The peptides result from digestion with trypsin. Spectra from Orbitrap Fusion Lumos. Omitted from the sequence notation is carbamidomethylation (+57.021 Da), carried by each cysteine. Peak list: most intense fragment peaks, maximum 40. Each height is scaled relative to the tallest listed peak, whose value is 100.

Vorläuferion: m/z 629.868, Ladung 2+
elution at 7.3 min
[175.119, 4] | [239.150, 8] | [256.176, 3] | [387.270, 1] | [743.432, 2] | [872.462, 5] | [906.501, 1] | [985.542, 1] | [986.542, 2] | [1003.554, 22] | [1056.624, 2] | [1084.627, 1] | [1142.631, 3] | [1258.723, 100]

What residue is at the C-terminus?
Arginine (R).

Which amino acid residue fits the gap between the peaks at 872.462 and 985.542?
Peak-to-peak difference 113.080; matches leucine or isoleucine (L/I), residue mass 113.084.

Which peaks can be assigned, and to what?
parent+ at 1258.72, y8+ at 1003.55, b2-NH3+ at 239.15, b7+ at 872.46, y1+ at 175.12, b2+ at 256.18, y9-NH3+ at 1142.63, y3+ at 387.27, b8+ at 985.54, y7+ at 906.50

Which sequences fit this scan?
VRPYQVELVR
P(correct): 99%
Could also be: none close

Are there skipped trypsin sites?
No, none.

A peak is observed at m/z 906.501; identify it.
Ion: y7+. m/z: 906.501. Corresponds to the last 7 residues (YQVELVR), charge 1+.

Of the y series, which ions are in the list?
y1, y3, y7 and y8.

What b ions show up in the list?
b2, b7 and b8.